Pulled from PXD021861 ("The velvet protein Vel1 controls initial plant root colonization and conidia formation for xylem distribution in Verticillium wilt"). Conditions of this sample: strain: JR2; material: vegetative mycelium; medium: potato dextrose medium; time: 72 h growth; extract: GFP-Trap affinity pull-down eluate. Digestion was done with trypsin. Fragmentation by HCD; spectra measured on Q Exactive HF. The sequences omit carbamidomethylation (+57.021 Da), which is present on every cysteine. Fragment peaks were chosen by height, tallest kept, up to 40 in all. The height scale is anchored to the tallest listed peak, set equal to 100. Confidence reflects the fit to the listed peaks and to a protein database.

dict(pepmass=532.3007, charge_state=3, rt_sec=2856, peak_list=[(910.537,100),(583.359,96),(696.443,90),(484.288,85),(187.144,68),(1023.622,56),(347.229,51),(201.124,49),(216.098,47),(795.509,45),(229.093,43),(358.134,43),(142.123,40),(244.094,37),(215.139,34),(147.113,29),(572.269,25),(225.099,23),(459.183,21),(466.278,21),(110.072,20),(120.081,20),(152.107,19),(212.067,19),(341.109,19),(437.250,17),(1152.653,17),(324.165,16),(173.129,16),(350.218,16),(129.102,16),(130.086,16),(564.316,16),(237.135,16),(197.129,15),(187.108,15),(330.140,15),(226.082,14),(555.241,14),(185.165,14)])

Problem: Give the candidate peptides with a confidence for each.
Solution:
1. LTNNEIDVIVHSLK, very high

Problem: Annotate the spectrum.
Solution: 910.537 [y8], 583.359 [y5], 696.443 [y6], 484.288 [y4], 187.144 [a2], 1023.622 [y9], 347.229 [y3], 201.124 [int. SL], 216.098 [int. TN], 795.509 [y7], 229.093 [int. NN], 358.134 [int. NNE], 244.094 [int. NE], 215.139 [b2], 147.113 [y1], 572.269 [b5], 225.099 [int. HS], 459.183 [int. TNNE], 466.278 [y4-H2O], 110.072 [immonium H], 437.250 [int. IVHS], 324.165 [int. VHS], 173.129 [int. SL-CO], 350.218 [int. IVH], 129.102 [y1-H2O], 130.086 [y1-NH3], 237.135 [int. VH], 197.129 [b2-H2O], 330.140 [int. TNN], 226.082 [int. NE-H2O], 555.241 [b5-NH3]

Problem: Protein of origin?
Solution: Porphobilinogen deaminase (BJF96_g6748, A0A2J8BZ59), residues 85 to 98.

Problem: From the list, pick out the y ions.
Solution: y1, y3, y4, y5, y6, y7, y8 and y9.